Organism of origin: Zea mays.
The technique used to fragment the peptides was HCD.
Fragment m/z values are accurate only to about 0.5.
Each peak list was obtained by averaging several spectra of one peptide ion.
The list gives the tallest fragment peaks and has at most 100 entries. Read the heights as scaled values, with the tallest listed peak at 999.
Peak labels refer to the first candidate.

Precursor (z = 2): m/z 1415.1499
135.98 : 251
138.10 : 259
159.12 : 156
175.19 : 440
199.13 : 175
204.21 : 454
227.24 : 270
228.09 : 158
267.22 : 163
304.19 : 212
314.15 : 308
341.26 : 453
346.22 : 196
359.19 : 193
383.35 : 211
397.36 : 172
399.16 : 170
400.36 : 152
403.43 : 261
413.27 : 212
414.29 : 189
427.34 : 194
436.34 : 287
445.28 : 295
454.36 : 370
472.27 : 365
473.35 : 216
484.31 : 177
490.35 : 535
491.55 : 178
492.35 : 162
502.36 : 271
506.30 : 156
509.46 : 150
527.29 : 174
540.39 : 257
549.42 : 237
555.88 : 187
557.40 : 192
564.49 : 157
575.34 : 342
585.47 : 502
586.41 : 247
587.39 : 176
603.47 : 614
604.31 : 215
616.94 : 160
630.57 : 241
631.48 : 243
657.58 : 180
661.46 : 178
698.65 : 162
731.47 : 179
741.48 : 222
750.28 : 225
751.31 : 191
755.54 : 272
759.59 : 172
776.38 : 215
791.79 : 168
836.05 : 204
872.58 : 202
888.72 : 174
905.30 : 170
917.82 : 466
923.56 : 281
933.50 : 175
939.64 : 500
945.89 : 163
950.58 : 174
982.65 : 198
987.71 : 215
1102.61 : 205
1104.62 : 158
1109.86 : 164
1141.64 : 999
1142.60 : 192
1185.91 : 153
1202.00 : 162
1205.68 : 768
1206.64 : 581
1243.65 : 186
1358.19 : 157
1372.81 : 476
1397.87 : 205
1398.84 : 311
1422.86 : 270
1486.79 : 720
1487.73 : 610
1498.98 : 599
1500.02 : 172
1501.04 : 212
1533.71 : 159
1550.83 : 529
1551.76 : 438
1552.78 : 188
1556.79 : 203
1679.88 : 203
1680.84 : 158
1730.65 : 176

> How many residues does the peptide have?
25 amino acid residues.

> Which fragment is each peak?
175.19 = y(1), 304.19 = y(2), 403.43 = y(3), 502.36 = y(4), 923.56 = y(7), 1205.68 = y(10), 1550.83 = y(13), 1679.88 = y(14), 159.12 = b(2), 490.35 = b(5), 603.47 = b(6), 872.58 = b(9), 631.48 = y(5)-18, 359.19 = b(4)-18, 472.27 = b(5)-18, 585.47 = b(6)-18, 755.54 = b(8)-18, 586.41 = b(6)-18 isotope, 604.31 = b(6) isotope, 1206.64 = y(10) isotope, 1551.76 = y(13) isotope, 1680.84 = y(14) isotope

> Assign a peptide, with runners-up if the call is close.
TGMSLIIGVYDEPM[+15.9949]TPGQC[+57.0215]NM[+15.9949]VVER
ID confidence: secure, 99%

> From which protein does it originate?
Profilin-4 (PRO4, O22655), residues 97 to 121.

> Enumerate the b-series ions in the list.
b2, b5, b6 and b9.

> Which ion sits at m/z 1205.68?
The peak at m/z 1205.68 comes from y(10), that is, the last 10 residues (PGQCNMVVER), charge 1+.